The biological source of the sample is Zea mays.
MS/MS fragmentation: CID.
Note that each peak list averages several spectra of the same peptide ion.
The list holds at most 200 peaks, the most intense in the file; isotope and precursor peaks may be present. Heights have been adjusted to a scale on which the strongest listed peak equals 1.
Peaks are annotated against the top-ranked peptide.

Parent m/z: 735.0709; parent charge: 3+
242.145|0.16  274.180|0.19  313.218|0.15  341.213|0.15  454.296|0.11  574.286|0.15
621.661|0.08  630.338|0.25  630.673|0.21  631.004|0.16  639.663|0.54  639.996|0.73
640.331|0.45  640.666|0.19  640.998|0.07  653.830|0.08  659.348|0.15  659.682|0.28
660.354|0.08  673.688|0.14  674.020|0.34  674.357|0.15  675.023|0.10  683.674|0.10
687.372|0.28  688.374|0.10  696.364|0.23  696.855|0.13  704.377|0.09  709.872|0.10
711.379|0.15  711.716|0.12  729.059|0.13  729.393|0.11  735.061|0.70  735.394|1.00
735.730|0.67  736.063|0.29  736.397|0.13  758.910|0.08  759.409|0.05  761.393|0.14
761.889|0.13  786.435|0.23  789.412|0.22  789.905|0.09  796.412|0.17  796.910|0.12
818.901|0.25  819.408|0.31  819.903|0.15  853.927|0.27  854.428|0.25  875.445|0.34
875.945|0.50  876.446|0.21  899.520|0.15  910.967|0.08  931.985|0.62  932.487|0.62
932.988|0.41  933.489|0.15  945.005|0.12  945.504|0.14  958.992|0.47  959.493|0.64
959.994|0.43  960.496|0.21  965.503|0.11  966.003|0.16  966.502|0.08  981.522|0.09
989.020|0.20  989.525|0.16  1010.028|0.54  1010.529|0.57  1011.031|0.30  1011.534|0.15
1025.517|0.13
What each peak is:
274.180  y2 +VR
574.286  y5 +NAD
687.372  y6 +L
786.435  y7 +V
899.520  y8 +L
704.377  y12²⁺
761.393  y13²⁺ +N
818.901  y14²⁺ +D
875.445  y15²⁺ +L
931.985  y16²⁺ +L
981.522  y17²⁺ +V
1010.028  y18²⁺ +G
673.688  y18³⁺
711.379  y19³⁺ +L
242.145  b3 +ALG
341.213  b4 +V
454.296  b5 +L
758.910  b14²⁺
965.503  b18²⁺
313.218  a4
729.059  precursor-H2O³⁺
735.061  precursor³⁺
688.374  y6+i
711.716  y19³⁺+i
729.393  precursor-H2O³⁺+i
735.394  precursor³⁺+i
735.730  precursor³⁺+2i
736.063  precursor³⁺+3i
759.409  b14²⁺+i
761.889  y13²⁺+i
819.408  y14²⁺+i
819.903  y14²⁺+2i
875.945  y15²⁺+i
876.446  y15²⁺+2i
932.487  y16²⁺+i
932.988  y16²⁺+2i
933.489  y16²⁺+3i
966.003  b18²⁺+i
966.502  b18²⁺+2i
1010.529  y18²⁺+i
1011.031  y18²⁺+2i
1011.534  y18²⁺+3i
Candidates, best first: {"ALGVLLDNHFSHLVLNADVR": "99%"}
Mods: none
Theoretical neutral mass: 2202.1909 Da
Residues whose order the peaks leave open: H9-H12, N16-D18, V19-R20